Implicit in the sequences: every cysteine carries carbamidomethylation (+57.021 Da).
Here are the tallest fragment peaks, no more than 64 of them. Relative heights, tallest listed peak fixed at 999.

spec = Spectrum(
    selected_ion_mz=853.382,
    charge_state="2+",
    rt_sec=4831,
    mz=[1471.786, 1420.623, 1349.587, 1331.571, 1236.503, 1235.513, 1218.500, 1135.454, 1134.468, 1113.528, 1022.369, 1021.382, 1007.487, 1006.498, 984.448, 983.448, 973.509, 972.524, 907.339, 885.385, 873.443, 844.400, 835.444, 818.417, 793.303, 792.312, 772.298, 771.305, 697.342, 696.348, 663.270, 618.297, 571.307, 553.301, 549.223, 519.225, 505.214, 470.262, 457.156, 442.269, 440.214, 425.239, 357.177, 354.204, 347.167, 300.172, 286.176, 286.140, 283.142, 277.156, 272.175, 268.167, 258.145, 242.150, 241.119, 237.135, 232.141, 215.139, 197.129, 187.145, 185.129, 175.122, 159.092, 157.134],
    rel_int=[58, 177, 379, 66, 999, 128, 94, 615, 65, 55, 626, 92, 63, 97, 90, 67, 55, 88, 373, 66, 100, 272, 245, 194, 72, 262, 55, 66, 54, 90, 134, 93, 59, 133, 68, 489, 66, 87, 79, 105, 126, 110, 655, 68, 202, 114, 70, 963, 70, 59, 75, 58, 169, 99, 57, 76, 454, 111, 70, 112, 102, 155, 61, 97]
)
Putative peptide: DGLALTLDDENSN[Deamidated]DGR
Conf.: probable, 95%
Also possible: none
Molecular formula: C67H108N20O32; Intensity explained: 66%; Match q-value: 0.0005; Protein: 30K protein 3 (H9B436); Residues: 114-129; Species: Bombyx mori; Neutral mass: 1704.749 Da
Interpreted peaks:
| m/z | ion |
|---|---|
| 232.141 | y_2 |
| 347.167 | y_3 |
| 549.223 | y_5 |
| 663.270 | y_6 |
| 792.312 | y_7 |
| 907.339 | y_8 |
| 1022.369 | y_9 |
| 1135.454 | y_10 |
| 1236.503 | y_11 |
| 1349.587 | y_12 |
| 1420.623 | y_13 |
| 286.140 | b_3 |
| 357.177 | b_4 |
| 470.262 | b_5 |
| 571.307 | b_6 |
| 1218.500 | y_11-H2O |
| 1331.571 | y_12-H2O |
| 553.301 | b_6-H2O |
| 258.145 | a_3 |
| 442.269 | a_5 |
| 157.134 | int LA-CO |
| 185.129 | int LA |
| 187.145 | int LT-CO |
| 197.129 | int LT-H2O |
| 215.139 | int LT |
| 242.150 | int GLA |
| 268.167 | int ALT-H2O |
| 286.176 | int ALT |

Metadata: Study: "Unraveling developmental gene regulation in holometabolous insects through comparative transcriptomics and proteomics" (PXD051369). Organism of origin: Bombyx mori. Conditions of this sample: material: whole animal; time: egg, freshly laid (white); stage: egg. The peptides result from digestion with trypsin. Mass spectrometer Orbitrap Exploris 480, fragmentation HCD.